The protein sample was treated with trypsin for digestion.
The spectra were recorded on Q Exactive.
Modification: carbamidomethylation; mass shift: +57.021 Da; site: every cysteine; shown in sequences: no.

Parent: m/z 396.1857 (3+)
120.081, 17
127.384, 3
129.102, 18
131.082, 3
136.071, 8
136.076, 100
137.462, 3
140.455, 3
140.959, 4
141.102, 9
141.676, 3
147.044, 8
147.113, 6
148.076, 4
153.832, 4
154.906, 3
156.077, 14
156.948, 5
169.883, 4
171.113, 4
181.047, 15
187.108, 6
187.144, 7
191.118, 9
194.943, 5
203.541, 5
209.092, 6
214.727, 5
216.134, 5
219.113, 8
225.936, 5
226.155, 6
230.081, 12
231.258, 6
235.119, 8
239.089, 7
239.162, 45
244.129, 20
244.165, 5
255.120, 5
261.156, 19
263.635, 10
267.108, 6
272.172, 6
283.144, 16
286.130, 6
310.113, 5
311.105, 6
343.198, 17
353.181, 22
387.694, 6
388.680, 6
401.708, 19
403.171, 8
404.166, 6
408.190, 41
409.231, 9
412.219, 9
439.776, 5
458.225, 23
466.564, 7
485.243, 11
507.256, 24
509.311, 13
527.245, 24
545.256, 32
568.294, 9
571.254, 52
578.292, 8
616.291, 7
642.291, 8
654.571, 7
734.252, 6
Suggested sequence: KDVDSAYM(ox)NK (0.99)
Calculated monoisotopic mass: 1185.5336 Da; Bonds covered: 8 of 9; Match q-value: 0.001; Observed mass: 1185.535 Da
Fragment ions:
* 129.102 = y1-H2O
* 131.082 = y2++
* 136.076 = Y immonium
* 147.113 = y1
* 216.134 = a2
* 244.129 = b2
* 261.156 = y2
* 286.130 = y4++
* 311.105 = YM(ox) internal
* 343.198 = b3
* 408.190 = y3
* 458.225 = b4
* 507.256 = y4-CH4SO
* 527.245 = b5-H2O
* 545.256 = b5
* 571.254 = y4
* 578.292 = y5-CH4SO
* 616.291 = b6
* 642.291 = y5